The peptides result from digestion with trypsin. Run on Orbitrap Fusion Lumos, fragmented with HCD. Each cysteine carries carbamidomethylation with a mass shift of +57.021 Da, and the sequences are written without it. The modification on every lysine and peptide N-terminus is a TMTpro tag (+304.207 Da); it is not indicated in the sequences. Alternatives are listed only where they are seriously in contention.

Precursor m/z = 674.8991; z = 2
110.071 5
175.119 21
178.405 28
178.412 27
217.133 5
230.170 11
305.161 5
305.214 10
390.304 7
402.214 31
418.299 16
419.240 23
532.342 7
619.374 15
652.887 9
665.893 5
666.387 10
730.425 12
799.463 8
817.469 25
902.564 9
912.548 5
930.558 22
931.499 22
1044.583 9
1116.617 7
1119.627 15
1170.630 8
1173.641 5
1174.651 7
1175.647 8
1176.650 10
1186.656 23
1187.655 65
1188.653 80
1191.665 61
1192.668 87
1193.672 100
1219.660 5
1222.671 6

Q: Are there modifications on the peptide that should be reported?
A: None.

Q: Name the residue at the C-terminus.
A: R (arginine).

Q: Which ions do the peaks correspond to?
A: 175.119 = y1, 305.161 = y2-NH3, 305.214 = whole tag, 390.304 = a1, 402.214 = y3-NH3, 418.299 = b1, 419.240 = y3, 532.342 = b2, 619.374 = b3, 665.893 = precursor-H2O++, 666.387 = precursor-NH3++, 730.425 = y6, 799.463 = b5-H2O, 817.469 = b5, 902.564 = a6, 912.548 = b6-H2O, 930.558 = b6, 931.499 = y8

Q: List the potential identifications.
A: LNSPTIPFR 99%

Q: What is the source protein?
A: Active breakpoint cluster region-related protein (ABR, Q12979), residues 420 to 428.

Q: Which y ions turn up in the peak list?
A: y1, y3, y6 and y8.

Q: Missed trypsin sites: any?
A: No site was missed.

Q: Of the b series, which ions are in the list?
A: b1, b2, b3, b5 and b6.